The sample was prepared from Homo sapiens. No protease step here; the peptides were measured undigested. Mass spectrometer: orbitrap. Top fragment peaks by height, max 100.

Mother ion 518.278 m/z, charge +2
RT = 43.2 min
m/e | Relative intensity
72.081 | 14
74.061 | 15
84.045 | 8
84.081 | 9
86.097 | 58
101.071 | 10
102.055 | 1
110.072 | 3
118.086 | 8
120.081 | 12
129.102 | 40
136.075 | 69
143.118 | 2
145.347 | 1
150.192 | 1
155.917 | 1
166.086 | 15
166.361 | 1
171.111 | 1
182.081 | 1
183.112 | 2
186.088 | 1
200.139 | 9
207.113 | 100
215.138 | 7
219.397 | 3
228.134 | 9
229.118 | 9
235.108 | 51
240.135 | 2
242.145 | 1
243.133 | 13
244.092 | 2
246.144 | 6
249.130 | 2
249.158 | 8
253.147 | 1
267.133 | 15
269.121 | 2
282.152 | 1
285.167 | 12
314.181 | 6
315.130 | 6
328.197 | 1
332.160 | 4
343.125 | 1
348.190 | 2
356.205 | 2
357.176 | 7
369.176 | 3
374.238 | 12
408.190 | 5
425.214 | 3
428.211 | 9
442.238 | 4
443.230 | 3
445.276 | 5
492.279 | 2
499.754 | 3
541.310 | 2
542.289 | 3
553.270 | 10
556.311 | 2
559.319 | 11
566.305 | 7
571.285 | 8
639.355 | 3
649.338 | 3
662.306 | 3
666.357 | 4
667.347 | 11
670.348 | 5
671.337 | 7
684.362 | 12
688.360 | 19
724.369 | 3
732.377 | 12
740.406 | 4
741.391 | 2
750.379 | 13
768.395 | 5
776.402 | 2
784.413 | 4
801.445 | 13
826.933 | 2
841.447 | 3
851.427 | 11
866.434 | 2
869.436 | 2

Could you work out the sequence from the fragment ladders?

Precursor m/z 518.278, charge 2+, neutral mass 1034.541 Da.

y ladder from the C-terminus, baseline water + proton = 19.018:
y1 118.086: +99.068 = V
y2 246.144: +128.058 = Q
y3 374.238: +128.094 = K
y4 445.276: +71.038 = A
y5 559.319: +114.043 = N
y6 688.360: +129.041 = E
y7 801.445: +113.085 = L/I
Subtracting the last y ion from MH+: 234.10 = a gap that could be A + Y, or F + S, or H + P

The b ladder begins at 1.007 (a proton) and is read from the N-terminus:
b2 235.108: +234.101 = a gap that could be A + Y, or F + S, or H + P
b3 348.190: +113.082 = L/I
b 662.306: +314.116 = a gap, not read here
From the end of the b ladder to the whole peptide (MH+, less water): 355.23 = a gap, not read here

What the steps support is <234.101>LENAKQV; they leave the rest open. Any L could be I.

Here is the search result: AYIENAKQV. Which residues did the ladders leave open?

Gap 234.101 -> AY (234.100)
Whole peptide: calculated 1034.540 Da, measured 1034.541.

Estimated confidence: 0.99
Assigned peaks: 207.113 -> a2 | 136.075 -> imm. Y | 86.097 -> imm. L/I | 235.108 -> b2 | 688.360 -> y6 | 72.081 -> imm. V | 801.445 -> y7 | 243.133 -> internal IE | 374.238 -> y3 | 559.319 -> y5 | 101.071 -> imm. Q | 228.134 -> y2-H2O | 200.139 -> internal AK | 428.211 -> internal IENA | 84.081 -> imm. K-NH3 | 229.118 -> y2-NH3 | 118.086 -> y1 | 84.045 -> imm. E-H2O | 671.337 -> y6-NH3 | 215.138 -> internal IE-CO | 357.176 -> internal IEN | 314.181 -> internal NAK | 246.144 -> y2 | 315.130 -> internal ENA | 670.348 -> y6-H2O | 445.276 -> y4 | 442.238 -> internal NAKQ | 784.413 -> y7-NH3 | 542.289 -> y5-NH3 | 662.306 -> b6 | 244.092 -> internal EN | 348.190 -> b3 | 186.088 -> internal NA | 328.197 -> internal AKQ | 102.055 -> imm. E